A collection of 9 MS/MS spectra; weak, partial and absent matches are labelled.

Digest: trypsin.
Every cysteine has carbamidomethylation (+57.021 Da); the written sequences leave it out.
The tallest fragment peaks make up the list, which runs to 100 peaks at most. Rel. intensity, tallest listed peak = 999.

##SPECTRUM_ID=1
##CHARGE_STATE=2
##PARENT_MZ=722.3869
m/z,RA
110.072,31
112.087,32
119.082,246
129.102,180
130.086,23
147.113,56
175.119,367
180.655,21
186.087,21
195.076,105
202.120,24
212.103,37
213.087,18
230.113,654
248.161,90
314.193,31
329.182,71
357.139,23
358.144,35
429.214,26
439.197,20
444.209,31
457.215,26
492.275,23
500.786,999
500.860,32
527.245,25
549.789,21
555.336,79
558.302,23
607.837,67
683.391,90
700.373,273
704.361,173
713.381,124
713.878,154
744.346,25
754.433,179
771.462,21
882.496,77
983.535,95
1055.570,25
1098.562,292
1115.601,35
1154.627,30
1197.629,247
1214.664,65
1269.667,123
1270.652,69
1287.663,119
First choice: TQVDTQAQQLRR, 0.90
Fragment annotation: {"imm R-NH3": 112.087, "y1": 175.119, "a2": 202.120, "b2-H2O": 212.103, "b2-NH3": 213.087, "b2": 230.113, "y2-NH3": 314.193, "b3": 329.182, "b4": 444.209, "y8-NH3++": 492.275, "y8++": 500.786, "b5-H2O": 527.245, "y9-NH3++": 549.789, "y4-NH3": 555.336, "y9++": 558.302, "y10++": 607.837, "y5-NH3": 683.391, "precursor-H2O++": 713.381, "precursor-NH3++": 713.878, "b7": 744.346, "y6-NH3": 754.433, "y6": 771.462, "y7-NH3": 882.496, "y8-NH3": 983.535, "y9-NH3": 1098.562, "y9": 1115.601, "y10-NH3": 1197.629, "y10": 1214.664, "b11": 1269.667}

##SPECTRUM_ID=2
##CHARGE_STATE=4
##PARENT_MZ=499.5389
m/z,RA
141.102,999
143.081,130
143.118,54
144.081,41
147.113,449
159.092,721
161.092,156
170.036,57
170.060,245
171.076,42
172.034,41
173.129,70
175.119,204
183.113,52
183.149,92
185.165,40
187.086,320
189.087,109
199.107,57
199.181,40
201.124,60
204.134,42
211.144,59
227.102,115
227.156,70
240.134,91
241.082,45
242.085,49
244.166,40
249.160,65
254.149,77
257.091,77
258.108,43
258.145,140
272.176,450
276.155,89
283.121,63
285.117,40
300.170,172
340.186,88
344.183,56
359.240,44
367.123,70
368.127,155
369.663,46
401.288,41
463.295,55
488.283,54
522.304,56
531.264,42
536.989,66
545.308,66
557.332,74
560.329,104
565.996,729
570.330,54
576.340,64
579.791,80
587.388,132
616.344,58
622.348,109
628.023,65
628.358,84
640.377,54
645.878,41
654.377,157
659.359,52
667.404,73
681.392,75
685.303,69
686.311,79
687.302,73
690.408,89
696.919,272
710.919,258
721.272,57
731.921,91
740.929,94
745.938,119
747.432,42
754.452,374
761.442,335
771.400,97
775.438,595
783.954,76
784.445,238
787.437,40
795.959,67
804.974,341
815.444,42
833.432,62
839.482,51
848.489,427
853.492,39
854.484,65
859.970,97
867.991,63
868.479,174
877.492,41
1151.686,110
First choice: LWSTSLRPELVRPALEK, 0.90
Fragment annotation: {"y1": 147.113, "imm W": 159.092, "y2-H2O": 258.145, "a2": 272.176, "y2": 276.155, "b2": 300.170, "int PEL": 340.186, "y8++": 463.295, "y14+++": 536.989, "y5": 557.332, "y15+++": 565.996, "y10++": 576.340, "y16+++": 628.023, "y16+++ 13C": 628.358, "y11-NH3++": 645.878, "y13-NH3++": 745.938, "y13++": 754.452, "y14++": 804.974, "y15-H2O++": 839.482, "y15++": 848.489, "y10": 1151.686}

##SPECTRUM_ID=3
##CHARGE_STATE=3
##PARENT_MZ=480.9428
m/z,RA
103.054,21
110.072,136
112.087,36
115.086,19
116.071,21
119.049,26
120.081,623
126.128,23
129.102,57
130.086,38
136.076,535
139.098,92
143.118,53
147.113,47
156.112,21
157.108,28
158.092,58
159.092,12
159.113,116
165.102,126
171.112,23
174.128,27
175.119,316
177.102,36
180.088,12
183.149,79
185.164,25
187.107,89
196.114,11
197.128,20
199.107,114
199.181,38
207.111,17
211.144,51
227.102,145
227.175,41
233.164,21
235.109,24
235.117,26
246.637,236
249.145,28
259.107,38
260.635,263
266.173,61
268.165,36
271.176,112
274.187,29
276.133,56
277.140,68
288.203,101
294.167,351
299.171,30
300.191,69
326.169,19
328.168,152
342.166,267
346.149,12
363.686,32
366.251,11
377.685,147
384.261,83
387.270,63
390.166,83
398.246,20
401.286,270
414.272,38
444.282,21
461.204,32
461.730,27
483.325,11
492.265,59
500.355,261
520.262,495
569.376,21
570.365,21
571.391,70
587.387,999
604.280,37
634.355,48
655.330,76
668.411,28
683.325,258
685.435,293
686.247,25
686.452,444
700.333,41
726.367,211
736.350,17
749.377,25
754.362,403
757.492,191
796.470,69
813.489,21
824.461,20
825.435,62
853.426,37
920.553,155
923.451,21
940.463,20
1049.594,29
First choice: RHPEYAVSVLLR via the M+1 peak, 0.90
Fragment annotation: {"imm H": 110.072, "imm R-NH3": 112.087, "imm Y": 136.076, "int AV-CO": 143.118, "y1-H2O": 157.108, "y1-NH3": 158.092, "int AV": 171.112, "y1": 175.119, "b3-H2O++": 187.107, "b3++": 196.114, "int PE-CO": 199.107, "int LL-CO": 199.181, "int YA-CO": 207.111, "int PE": 227.102, "int LL": 227.175, "int YA": 235.109, "int HP": 235.117, "b4++": 260.635, "a2": 266.173, "y2-NH3": 271.176, "b2-NH3": 277.140, "y2": 288.203, "b2": 294.167, "int SVL": 300.191, "b5++": 342.166, "b6++": 377.685, "y3-NH3": 384.261, "int PEY": 390.166, "y3": 401.286, "int PEYA": 461.204, "b8-H2O++": 461.730, "y4-NH3": 483.325, "a4": 492.265, "y4": 500.355, "b4": 520.262, "y5-H2O": 569.376, "y5-NH3": 570.365, "y5": 587.387, "a5": 655.330, "b5": 683.325, "y6": 686.452, "a6": 726.367, "b6-H2O": 736.350, "b6": 754.362, "y7": 757.492, "a7": 825.435, "b7": 853.426, "y8": 920.553, "b8": 940.463, "y9": 1049.594}

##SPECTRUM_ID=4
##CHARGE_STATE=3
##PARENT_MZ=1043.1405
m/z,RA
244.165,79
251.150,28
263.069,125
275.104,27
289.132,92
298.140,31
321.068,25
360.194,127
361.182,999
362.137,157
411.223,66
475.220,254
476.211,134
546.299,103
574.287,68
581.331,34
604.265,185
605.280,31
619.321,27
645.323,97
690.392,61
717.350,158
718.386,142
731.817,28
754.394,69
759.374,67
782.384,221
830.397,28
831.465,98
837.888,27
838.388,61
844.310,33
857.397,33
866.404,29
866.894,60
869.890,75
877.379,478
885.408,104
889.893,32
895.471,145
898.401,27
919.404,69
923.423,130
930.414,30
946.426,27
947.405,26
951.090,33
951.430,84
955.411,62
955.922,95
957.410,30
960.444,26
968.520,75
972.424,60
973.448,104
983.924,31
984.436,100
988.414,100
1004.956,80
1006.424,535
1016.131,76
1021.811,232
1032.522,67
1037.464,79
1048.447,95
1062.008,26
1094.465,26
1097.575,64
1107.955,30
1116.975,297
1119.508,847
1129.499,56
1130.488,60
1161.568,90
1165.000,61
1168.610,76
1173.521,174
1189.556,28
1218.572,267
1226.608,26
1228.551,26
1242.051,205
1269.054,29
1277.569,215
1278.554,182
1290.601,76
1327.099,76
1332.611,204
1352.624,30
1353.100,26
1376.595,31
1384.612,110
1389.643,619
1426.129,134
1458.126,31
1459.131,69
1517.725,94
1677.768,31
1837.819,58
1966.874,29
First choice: LVM[+15.9949]DVAHIHEECCKGNVLECLQDGER, 0.99
Fragment annotation: {"int HI": 251.150, "int M[+15.9949]D": 263.069, "int CK": 289.132, "int CC": 321.068, "b3": 360.194, "y3": 361.182, "int VM[+15.9949]D": 362.137, "b4-CH4SO": 411.223, "b4": 475.220, "y4": 476.211, "a5": 546.299, "b5": 574.287, "b6-CH4SO": 581.331, "y5": 604.265, "b6": 645.323, "y6": 717.350, "b7-CH4SO": 718.386, "a7": 754.394, "y13++": 759.374, "b7": 782.384, "b14++": 869.890, "y7": 877.379, "b15-NH3++": 889.893, "b8": 895.471, "b15++": 898.401, "y15++": 919.404, "b16-H2O++": 946.426, "b16++": 955.411, "y24+++": 972.424, "y16++": 983.924, "y8-H2O": 988.414, "b17++": 1004.956, "y8": 1006.424, "precursor-CH4SO+++": 1021.811, "b9": 1032.522, "precursor-NH3+++": 1037.464, "y17++": 1048.447, "b10-CH4SO": 1097.575, "y18-H2O++": 1107.955, "y18++": 1116.975, "y9": 1119.508, "b10": 1161.568, "y19-NH3++": 1165.000, "y19++": 1173.521, "y10": 1218.572, "b11-CH4SO": 1226.608, "y20++": 1242.051, "y21-NH3++": 1269.054, "y21++": 1277.569, "b11": 1290.601, "y22++": 1327.099, "y11": 1332.611, "y23++": 1384.612, "y12": 1389.643, "y24-CH4SO++": 1426.129, "y24++": 1458.126, "y13": 1517.725, "y14": 1677.768, "y15": 1837.819}

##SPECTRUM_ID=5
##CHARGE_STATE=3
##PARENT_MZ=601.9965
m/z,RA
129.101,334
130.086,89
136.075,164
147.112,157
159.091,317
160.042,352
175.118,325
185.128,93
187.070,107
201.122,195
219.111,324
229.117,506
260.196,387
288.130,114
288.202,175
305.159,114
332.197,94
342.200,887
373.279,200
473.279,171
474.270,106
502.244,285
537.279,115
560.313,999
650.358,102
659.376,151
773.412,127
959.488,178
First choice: FALITWIGENVSGLQR, 0.99
Fragment annotation: {"imm W": 159.091, "y1": 175.118, "b2": 219.111, "b3": 332.197, "y4": 473.279, "y5": 560.313, "y6": 659.376, "y7": 773.412, "y9": 959.488}

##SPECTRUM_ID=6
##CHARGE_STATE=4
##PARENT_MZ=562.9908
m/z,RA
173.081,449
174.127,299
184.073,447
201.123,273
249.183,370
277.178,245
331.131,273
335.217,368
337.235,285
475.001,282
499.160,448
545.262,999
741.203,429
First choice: no peptide assigned

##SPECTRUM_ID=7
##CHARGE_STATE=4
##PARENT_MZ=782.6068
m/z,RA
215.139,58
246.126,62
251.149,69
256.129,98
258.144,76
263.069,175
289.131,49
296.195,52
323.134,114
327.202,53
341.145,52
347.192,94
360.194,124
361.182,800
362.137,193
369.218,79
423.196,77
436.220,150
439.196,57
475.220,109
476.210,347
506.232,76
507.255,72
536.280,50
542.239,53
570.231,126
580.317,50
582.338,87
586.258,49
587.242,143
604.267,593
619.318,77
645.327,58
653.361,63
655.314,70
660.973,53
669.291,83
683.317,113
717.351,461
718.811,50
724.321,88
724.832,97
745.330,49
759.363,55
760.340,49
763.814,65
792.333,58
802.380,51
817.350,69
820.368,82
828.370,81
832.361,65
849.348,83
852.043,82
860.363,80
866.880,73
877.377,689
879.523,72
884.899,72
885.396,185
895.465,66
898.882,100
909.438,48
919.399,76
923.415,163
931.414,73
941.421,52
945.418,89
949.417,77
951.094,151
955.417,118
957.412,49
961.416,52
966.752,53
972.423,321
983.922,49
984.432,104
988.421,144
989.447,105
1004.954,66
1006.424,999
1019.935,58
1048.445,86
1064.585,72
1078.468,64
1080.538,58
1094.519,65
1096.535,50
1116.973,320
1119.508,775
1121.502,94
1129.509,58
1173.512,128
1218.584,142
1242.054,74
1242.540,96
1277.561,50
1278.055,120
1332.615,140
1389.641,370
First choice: LVM[+15.9949]DVAHIHEECCKGNVLECLQDGER, 0.99
Fragment annotation: {"int HI": 251.149, "int M[+15.9949]D": 263.069, "int CK": 289.131, "b3-CH4SO": 296.195, "int NVL": 327.202, "b3": 360.194, "y3": 361.182, "int VM[+15.9949]D": 362.137, "int DVAH": 423.196, "y7++": 439.196, "b4": 475.220, "y4": 476.210, "y5-H2O": 586.258, "y5-NH3": 587.242, "y5": 604.267, "b6": 645.327, "y6": 717.351, "y13++": 759.363, "y20+++": 828.370, "y21+++": 852.043, "y7-NH3": 860.363, "y7": 877.377, "b8": 895.465, "y15++": 919.399, "y23+++": 923.415, "b16++": 955.417, "y24+++": 972.423, "y16++": 983.922, "y16++ 13C": 984.432, "y8-H2O": 988.421, "b17++": 1004.954, "y8": 1006.424, "y17++": 1048.445, "y18++": 1116.973, "y9": 1119.508, "y19++": 1173.512, "y10": 1218.584, "y20++": 1242.054, "y21++": 1277.561, "y21++ 13C": 1278.055, "y11": 1332.615, "y12": 1389.641}

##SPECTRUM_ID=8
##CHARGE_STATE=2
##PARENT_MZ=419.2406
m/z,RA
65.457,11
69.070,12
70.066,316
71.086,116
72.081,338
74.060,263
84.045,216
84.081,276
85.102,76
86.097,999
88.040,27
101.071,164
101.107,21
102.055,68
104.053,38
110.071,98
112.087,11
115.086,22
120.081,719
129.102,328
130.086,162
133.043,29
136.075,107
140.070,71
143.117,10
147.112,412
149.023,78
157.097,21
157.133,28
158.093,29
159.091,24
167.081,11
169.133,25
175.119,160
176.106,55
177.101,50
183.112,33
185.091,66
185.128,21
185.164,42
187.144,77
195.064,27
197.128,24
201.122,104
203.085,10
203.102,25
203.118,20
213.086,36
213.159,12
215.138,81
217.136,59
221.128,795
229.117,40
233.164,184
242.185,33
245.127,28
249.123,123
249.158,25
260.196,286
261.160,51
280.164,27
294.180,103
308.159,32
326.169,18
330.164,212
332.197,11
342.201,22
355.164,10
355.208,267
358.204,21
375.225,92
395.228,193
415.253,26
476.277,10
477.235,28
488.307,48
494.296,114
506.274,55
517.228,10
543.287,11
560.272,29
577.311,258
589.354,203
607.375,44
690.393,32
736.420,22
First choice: TFTLDIK, 0.95
Fragment annotation: {"a1": 74.060, "imm K-NH3": 84.081, "imm L/I": 86.097, "imm D": 88.040, "imm K": 101.107, "imm F": 120.081, "y1-H2O": 129.102, "y1-NH3": 130.086, "y1": 147.112, "int TL-CO": 187.144, "int TL-H2O": 197.128, "int LD-CO": 201.122, "int TL": 215.138, "a2": 221.128, "int LD": 229.117, "y2-H2O": 242.185, "b2": 249.123, "y2": 260.196, "int TLD": 330.164, "int LDI": 342.201, "y3": 375.225, "int FTLD": 477.235, "y4": 488.307, "b5-H2O": 560.272, "y5": 589.354, "y6": 736.420}

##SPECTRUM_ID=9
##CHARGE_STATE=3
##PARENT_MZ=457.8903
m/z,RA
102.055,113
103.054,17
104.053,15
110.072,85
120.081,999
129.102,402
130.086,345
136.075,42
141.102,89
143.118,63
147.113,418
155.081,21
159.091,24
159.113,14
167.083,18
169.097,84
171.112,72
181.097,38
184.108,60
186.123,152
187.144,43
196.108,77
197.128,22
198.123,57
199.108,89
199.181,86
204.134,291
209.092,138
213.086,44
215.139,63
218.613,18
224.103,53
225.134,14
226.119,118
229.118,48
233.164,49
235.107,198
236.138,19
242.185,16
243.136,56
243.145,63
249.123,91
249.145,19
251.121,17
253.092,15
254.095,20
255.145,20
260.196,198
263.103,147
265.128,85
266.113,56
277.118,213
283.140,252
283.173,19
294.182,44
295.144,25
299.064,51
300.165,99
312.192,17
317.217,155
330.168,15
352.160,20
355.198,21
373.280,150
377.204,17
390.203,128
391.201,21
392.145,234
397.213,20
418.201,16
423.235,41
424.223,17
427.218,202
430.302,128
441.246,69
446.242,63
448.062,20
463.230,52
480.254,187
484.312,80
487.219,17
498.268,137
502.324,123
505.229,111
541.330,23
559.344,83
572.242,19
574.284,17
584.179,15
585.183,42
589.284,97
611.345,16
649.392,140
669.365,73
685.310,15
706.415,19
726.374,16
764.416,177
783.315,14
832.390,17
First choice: QPGPSNECEIIK, 0.90
Fragment annotation: {"imm E": 102.055, "y1-H2O": 129.102, "y1-NH3": 130.086, "y1": 147.113, "y3++": 187.144, "a2": 198.123, "b2-NH3": 209.092, "b2": 226.119, "y2-H2O": 242.185, "a3": 255.145, "y2": 260.196, "b3-H2O": 265.128, "b3-NH3": 266.113, "b3": 283.140, "y3": 373.280, "y4-H2O": 484.312, "y4": 502.324}